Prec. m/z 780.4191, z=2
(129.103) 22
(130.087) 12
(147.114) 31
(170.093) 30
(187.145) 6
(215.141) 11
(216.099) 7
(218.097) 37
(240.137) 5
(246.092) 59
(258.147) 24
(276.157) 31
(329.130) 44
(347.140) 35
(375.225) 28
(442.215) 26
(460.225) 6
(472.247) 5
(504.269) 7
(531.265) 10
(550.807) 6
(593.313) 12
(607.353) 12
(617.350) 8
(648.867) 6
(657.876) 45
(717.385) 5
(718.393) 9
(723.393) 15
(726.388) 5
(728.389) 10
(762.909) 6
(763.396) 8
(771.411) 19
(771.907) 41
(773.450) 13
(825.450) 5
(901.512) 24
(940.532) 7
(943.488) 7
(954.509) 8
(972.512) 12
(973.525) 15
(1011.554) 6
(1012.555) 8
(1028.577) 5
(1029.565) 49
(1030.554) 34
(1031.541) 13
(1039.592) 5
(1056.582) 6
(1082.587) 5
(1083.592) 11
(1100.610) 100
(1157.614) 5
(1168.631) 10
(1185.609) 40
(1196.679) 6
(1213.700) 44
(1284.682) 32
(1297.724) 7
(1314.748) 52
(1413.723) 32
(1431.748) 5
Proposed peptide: NMTIAQQRLEVEK
Confidence: 99%
Modifications: none
Molecular formula: C65H114N20O22S
Monoisotopic mass: 1558.8137 Da
Bonds covered: 12 of 12
Fragment matches: y1-H2O at 129.103; y1-NH3 at 130.087; y1 at 147.114; internal TI-CO at 187.145; internal TI at 215.141; a2 at 218.097; b2 at 246.092; y2-H2O at 258.147; y2 at 276.157; b3-H2O at 329.130; b3 at 347.140; y3 at 375.225; b4-H2O at 442.215; b4 at 460.225; b8++ at 472.247; y4 at 504.269; b5 at 531.265; y9++ at 550.807; b10++ at 593.313; y10++ at 607.353; y5 at 617.350; y11-H2O++ at 648.867; y11++ at 657.876; y12++ at 723.393; parent-H2O++ at 771.411; parent-NH3++ at 771.907; y6 at 773.450; y7 at 901.512; b8 at 943.488; y8-H2O at 1011.554; y8-NH3 at 1012.555; a9 at 1028.577; y8 at 1029.565; b9 at 1056.582; y9-H2O at 1082.587; y9-NH3 at 1083.592; y9 at 1100.610; a10 at 1157.614; b10 at 1185.609; y10-NH3 at 1196.679; y10 at 1213.700; b11 at 1284.682; y11-NH3 at 1297.724; y11 at 1314.748; b12 at 1413.723

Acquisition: Recorded for this sample: material: cells; genotype: wild type; treatment: electron donor: ethanol; dose: 20 mM; medium: sulfate basal medium with cobalt and vitamin B12; time: mid-exponential phase. Proteins were cut into peptides with trypsin. Setup: Orbitrap Exploris 480, HCD.